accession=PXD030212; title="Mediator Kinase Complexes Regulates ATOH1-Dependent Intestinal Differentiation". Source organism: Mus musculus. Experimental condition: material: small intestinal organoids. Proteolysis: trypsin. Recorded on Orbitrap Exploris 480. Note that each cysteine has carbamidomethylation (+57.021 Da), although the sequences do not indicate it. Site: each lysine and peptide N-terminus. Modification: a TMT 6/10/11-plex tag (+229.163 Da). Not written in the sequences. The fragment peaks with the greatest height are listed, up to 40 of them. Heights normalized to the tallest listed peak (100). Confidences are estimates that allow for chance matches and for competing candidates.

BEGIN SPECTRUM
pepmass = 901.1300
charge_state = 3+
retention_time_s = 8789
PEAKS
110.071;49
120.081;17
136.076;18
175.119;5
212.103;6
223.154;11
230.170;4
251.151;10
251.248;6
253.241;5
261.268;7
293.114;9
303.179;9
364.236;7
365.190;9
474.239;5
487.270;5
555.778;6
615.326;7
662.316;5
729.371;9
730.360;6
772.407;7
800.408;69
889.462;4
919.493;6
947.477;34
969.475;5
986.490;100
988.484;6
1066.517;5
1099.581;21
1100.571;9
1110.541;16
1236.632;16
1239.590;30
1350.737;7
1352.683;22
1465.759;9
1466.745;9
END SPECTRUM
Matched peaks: 110.071 immonium H; 120.081 immonium F; 136.076 immonium Y; 175.119 y1; 212.103 int(PN); 223.154 int(LH-CO); 230.170 intact tag; 251.151 int(LH); 293.114 int(YE); 303.179 y2; 364.236 int(ILH); 487.270 b2; 615.326 b3; 662.316 y5; 729.371 b4; 800.408 b5; 947.477 b6; 969.475 y8-NH3; 986.490 y8; 1099.581 y9; 1110.541 b7; 1236.632 y10; 1239.590 b8; 1352.683 b9; 1465.759 b10
Suggested sequence: EQQNAFYEILHLPNLTEEQR (very high)
Modifications: only the fixed ones | Elemental formula: C117[13C]4H186N31[15N]O38 | Calculated monoisotopic mass: 2700.3710 Da | Precursor mass error: -1.1 ppm | Cleavages seen: 14 of 19 | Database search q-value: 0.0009 | Protein: Immunoglobulin G-binding protein A (spa, P38507) | Organism: Staphylococcus aureus | Stretches of unproven order: E1-Q2, P13-L15, T16-E18